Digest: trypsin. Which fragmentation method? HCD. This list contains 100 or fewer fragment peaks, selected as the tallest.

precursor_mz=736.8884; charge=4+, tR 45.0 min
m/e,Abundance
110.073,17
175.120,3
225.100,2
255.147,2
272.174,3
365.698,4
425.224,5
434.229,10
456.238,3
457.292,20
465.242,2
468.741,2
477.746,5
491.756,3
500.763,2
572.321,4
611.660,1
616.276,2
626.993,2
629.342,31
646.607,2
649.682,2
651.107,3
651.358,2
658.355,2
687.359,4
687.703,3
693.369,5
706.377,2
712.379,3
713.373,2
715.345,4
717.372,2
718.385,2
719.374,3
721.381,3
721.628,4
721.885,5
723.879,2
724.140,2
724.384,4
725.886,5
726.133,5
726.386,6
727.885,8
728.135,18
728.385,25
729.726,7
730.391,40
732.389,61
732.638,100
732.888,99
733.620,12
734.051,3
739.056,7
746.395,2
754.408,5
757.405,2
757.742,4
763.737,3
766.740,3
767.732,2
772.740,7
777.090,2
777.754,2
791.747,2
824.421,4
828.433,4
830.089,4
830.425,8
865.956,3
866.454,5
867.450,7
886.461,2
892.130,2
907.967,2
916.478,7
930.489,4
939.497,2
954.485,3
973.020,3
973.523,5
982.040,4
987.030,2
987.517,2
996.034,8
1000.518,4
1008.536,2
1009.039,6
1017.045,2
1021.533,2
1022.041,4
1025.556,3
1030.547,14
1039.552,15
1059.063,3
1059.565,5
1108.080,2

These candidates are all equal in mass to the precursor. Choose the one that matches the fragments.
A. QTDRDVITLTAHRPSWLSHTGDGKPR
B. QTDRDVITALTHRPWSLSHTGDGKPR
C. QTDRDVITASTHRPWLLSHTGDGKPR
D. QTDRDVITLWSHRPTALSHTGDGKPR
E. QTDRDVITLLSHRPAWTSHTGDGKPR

Choose B, QTDRDVITALTHRPWSLSHTGDGKPR. Ion matches (b and y): 31 for A, 35 for B, 33 for C, 28 for D and 28 for E.

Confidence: 99%
Fragment ions:
732.638 precursor-NH3^4
732.888 precursor-NH3^4 isotope
732.389 precursor-H2O^4
730.391 y7
629.342 y6
457.292 y4
110.073 imm. H
1039.552 b18^2
1030.547 b18-H2O^2
434.229 y8^2
830.425 b22^3 isotope
996.034 b17^2
916.478 y16^2
739.056 b19^3
867.450 y8
772.740 b20^3
1009.039 y18^2 isotope
1059.565 y19^2 isotope
425.224 y8-H2O^2
477.746 y9^2
973.523 y17^2 isotope
754.408 b13^2
693.369 b18^3
866.454 y15^2 isotope
930.489 b16-H2O^2
572.321 y5
715.345 b6
1000.518 b9
828.433 b7
830.089 b22^3
365.698 y7^2
456.238 b8-H2O^2
175.120 y1
954.485 y9
973.020 y17^2
1059.063 y19^2
272.174 y2
491.756 b9-H2O^2
719.374 y13^2
865.956 y15^2
712.379 y7-H2O
987.517 b17-NH3^2
468.741 y9-H2O^2
1008.536 y18^2
939.497 b16^2
1108.080 b19^2
706.377 y19^3
777.090 y21^3
616.276 b5
225.100 internal SH
255.147 y2-NH3
465.242 b8^2
791.747 b21^3
907.967 y16-NH3^2
500.763 b9^2
987.030 b17-H2O^2